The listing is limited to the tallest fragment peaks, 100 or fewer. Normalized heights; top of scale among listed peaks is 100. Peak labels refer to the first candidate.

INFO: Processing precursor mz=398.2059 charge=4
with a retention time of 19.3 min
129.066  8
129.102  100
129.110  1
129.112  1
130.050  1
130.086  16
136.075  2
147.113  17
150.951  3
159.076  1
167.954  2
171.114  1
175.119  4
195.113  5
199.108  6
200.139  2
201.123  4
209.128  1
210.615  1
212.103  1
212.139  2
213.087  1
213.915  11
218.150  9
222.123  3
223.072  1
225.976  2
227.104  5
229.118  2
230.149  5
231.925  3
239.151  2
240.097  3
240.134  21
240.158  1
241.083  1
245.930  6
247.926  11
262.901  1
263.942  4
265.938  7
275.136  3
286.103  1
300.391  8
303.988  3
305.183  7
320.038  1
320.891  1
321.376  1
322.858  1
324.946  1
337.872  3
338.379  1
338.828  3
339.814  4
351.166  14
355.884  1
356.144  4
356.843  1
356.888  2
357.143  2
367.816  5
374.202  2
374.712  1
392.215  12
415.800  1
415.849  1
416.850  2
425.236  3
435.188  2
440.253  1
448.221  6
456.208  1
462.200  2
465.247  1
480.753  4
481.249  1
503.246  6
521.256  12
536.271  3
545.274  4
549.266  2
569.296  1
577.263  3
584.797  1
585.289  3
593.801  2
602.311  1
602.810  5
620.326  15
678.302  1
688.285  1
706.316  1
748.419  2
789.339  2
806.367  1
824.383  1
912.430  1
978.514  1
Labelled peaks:
* 147.113 = y_1 +K
* 218.150 = y_2 +A
* 305.183 = y_3 +S
* 392.215 = y_4 +S
* 521.256 = y_5 +E
* 620.326 = y_6 +V
* 748.419 = y_7 +K
* 374.712 = y_7(2+)
* 425.236 = y_8(2+) +T
* 978.514 = y_9 +E
* 602.810 = y_11(2+) +PE
* 129.102 = y_1-H2O
* 130.086 = y_1-NH3
* 200.139 = y_2-H2O
* 201.123 = y_2-NH3
* 374.202 = y_4-H2O
* 503.246 = y_5-H2O
* 602.311 = y_6-H2O
* 480.753 = y_9-H2O(2+)
* 481.249 = y_9-NH3(2+)
* 545.274 = y_10-H2O(2+)
* 593.801 = y_11-H2O(2+)
* 240.097 = b_2-H2O
* 241.083 = b_2-NH3
* 465.247 = b_4-H2O
* 824.383 = b_7-H2O
* 356.144 = PEE internal
* 585.289 = PEETK internal
Interpretation: EQKPEETKVESSAK
Probability: 99%
Runners-up: none found
Mods: none
Molecular formula: C66H112N18O27
Precursor mass error: +0.0 ppm
Cleavages seen: 10 of 13
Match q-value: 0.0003
Precursor neutral mass: 1588.794 Da

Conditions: Organism of origin: Treponema denticola ATCC 35405. Experimental condition: strain: ATCC 35405. Enzyme: trypsin. Instrument and fragmentation method: Q Exactive, HCD.